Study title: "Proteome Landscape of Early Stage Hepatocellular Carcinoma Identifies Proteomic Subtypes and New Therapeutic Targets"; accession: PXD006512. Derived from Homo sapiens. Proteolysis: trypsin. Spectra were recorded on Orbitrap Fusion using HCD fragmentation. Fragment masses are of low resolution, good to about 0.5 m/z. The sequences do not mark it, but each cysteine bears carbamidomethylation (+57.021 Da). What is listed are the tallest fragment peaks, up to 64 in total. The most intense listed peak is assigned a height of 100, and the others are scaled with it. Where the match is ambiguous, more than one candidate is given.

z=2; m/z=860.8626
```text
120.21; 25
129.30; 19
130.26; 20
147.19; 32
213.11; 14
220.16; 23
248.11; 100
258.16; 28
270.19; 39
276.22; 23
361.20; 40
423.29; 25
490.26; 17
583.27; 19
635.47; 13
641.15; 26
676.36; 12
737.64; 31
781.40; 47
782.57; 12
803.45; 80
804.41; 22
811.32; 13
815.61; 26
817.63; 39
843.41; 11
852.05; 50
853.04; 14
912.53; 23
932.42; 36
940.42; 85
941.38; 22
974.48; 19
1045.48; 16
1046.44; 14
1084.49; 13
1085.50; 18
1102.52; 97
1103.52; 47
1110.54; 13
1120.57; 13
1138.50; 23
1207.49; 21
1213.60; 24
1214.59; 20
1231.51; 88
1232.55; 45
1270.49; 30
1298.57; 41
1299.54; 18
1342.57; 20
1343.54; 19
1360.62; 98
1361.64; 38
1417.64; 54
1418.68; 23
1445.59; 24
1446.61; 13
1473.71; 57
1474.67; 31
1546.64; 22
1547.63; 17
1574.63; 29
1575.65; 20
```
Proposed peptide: SCLEEGLEPTCFEK plus a sodium ion in place of a proton (+21.982 Da), site not determined
Estimated confidence: 90%
From protein: Flavin-containing monooxygenase 3 (FMO3, P31513) | Taxon: Homo sapiens | Measured neutral mass: 1719.711 Da
Peak labels: 120.21 imm(F); 147.19 y1; 220.16 a2; 248.11 b2; 258.16 y2-H2O; 276.22 y2; 361.20 b3; 423.29 y3; 490.26 b4; 583.27 y4; 676.36 b6; 737.64 y12^2+; 781.40 y6; 782.57 y6 isotope; 817.63 y13^2+; 852.05 precursor-H2O^2+; 932.42 y7; 940.42 b8; 941.38 b8 isotope; 1045.48 y8; 1084.49 y9-H2O; 1085.50 y9-NH3; 1102.52 y9; 1103.52 y9 isotope; 1110.54 a10; 1120.57 b10-H2O; 1138.50 b10; 1213.60 y10-H2O; 1231.51 y10; 1232.55 y10 isotope; 1298.57 b11; 1299.54 b11 isotope; 1342.57 y11-H2O; 1360.62 y11; 1361.64 y11 isotope; 1445.59 b12; 1446.61 b12 isotope; 1473.71 y12; 1474.67 y12 isotope; 1546.64 a13; 1574.63 b13; 1575.65 b13 isotope